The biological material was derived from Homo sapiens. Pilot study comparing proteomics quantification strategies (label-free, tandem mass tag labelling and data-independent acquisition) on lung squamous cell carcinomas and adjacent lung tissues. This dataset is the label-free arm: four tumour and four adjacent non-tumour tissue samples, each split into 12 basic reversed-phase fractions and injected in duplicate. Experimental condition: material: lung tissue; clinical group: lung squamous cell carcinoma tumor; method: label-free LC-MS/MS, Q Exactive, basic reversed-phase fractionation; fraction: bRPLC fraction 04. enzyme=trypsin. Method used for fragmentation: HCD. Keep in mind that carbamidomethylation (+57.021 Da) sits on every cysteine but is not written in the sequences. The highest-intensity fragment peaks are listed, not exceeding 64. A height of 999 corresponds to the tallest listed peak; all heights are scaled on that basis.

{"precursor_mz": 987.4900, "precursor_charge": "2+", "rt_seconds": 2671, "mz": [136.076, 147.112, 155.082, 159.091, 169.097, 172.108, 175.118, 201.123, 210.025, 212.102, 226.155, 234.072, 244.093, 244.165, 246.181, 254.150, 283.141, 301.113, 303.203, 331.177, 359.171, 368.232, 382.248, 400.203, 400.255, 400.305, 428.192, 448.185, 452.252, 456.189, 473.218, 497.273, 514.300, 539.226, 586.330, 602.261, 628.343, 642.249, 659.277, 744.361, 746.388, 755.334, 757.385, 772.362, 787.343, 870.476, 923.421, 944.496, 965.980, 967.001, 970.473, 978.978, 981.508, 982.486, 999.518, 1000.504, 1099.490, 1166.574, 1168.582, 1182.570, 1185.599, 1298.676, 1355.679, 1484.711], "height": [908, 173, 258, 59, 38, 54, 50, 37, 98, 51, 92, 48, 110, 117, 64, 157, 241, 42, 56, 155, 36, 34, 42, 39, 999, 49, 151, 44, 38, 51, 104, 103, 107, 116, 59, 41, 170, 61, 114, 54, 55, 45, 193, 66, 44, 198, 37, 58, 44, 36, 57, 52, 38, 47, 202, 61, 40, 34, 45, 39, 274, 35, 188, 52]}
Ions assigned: y1 +K 147.112; y2 +V 246.181; y3 +G 303.203; y4 +P 400.255; y5 +N 514.300; y6 +N 628.343; y7 +E 757.385; y8 +I 870.476; y9 +E 999.518; y10 +W 1185.599; y11 +L 1298.676; y12 +G 1355.679; b1 +[+43.0058]-K 172.108; y4-H2O 382.248; y5-NH3 497.273; y9-H2O 981.508; y9-NH3 982.486; y10-NH3 1168.582; b2-NH3 212.102; b3-NH3 359.171; b4-NH3 473.218; b5-NH3 602.261; b6-NH3 659.277; b7-NH3 772.362; parent-NH3++ 978.978; internal-PG 155.082; internal-NE 244.093; internal-PGV 254.150; internal-NEG 301.113; internal-GFNE 448.185; immonium W 159.091
Top candidate: [+43.0058]-KGFNEGLWEIENNPGVK, 99%
PTMs: carbamylation on the N-terminus | Elemental formula: C88H132N24O28 | Calculated mass: 1972.9643 Da | Explained intensity: 58% | Bond coverage: 13 of 16 | Stretches of unproven order: G2-E5